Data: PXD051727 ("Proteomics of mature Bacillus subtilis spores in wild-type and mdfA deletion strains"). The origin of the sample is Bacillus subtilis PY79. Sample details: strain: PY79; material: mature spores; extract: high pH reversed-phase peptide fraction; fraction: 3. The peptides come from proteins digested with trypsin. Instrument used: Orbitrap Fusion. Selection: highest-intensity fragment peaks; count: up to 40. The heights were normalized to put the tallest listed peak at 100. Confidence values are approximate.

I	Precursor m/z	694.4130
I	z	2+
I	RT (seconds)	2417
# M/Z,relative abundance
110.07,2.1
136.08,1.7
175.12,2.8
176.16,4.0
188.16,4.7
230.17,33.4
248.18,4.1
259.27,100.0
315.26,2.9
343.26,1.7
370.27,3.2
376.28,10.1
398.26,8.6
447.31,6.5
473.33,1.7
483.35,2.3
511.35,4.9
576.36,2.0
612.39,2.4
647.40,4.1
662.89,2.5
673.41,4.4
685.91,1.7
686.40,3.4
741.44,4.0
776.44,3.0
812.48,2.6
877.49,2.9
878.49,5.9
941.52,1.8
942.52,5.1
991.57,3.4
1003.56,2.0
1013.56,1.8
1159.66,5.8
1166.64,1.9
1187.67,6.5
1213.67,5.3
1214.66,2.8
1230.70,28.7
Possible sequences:
1) [+229.1629]-PAITEAEAK[+229.1629], probability 99%
Monoisotopic mass: 1386.8124 Da
Error: -0.7 ppm
Matched intensity: 31%
Bonds covered: 7 of 8
Protein match: Sporulation protein YpeB (ypeB, P38490)
Protein positions: 376-384
Residues the ladder does not order: P1-A2
Annotated peaks:
230.17 → tag ion
370.27 → a2
376.28 → y1
398.26 → b2
447.31 → y2
483.35 → a3
511.35 → b3
576.36 → y3
612.39 → b4
647.40 → y4
685.91 → parent-NH3²⁺
741.44 → b5
776.44 → y5
812.48 → b6
877.49 → y6
941.52 → b7